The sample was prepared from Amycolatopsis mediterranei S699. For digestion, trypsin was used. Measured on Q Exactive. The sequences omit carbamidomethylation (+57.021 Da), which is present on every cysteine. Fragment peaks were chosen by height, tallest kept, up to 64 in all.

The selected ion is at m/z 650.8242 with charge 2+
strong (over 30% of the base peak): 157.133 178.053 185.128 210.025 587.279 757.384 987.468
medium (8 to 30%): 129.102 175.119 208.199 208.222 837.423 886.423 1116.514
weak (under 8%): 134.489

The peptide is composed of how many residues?
The peptide is 12 residues long.

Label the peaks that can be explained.
175.12  y(1) +R
587.28  y(5)
757.38  y(7) +GL
886.42  y(8) +E
987.47  y(9) +T
1116.51  y(10) +E
185.13  b(2) +AL
157.13  a(2)

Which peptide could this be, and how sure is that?
ALETEGLPAEDR
Confidence in the match: 99%

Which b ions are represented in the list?
b2.